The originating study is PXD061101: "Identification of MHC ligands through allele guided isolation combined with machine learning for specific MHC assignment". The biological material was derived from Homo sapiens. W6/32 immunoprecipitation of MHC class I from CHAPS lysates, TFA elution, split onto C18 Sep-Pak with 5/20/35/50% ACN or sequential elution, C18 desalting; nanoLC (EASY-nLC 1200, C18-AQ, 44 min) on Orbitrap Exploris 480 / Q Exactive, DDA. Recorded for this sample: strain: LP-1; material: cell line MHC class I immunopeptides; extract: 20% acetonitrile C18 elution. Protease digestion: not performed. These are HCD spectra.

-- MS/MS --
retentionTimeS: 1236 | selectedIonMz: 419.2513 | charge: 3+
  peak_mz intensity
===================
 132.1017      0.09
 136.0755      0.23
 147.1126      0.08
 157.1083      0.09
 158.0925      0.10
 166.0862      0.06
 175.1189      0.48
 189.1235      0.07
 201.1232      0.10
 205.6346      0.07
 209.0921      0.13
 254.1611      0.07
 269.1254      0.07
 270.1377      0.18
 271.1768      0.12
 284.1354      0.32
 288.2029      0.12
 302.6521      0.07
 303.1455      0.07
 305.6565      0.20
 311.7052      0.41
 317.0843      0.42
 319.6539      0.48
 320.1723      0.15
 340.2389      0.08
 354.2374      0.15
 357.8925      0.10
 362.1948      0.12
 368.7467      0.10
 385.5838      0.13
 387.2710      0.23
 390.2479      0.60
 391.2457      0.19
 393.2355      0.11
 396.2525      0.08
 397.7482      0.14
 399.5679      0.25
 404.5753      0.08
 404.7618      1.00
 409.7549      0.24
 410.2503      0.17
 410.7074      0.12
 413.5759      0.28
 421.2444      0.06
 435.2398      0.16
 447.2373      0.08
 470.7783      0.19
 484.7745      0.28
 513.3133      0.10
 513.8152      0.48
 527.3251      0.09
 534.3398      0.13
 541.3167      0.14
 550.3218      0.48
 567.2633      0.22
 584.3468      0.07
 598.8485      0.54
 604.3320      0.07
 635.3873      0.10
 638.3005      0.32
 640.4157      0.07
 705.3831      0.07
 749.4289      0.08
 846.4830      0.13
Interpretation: RPRPNTFVIR
Assignment confidence: near certain, 99%
Mass error: +0.9 ppm
Intensity explained: 27%
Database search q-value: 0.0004
Taxon: Homo sapiens
Fragment annotation:
175.1189	y1
550.3218	y9++
413.5759	p-NH3+++
484.7745	b8++
387.2710	y3
435.2398	b7++
541.3167	b9++
846.4830	y7
534.3398	y4
288.2029	y2
271.1768	y2-NH3
393.2355	b3-NH3
158.0925	y1-NH3
635.3873	y5
157.1083	y1-H2O
749.4289	y6
604.3320	b5-NH3
254.1611	b2
705.3831	b6-NH3
205.6346	b3++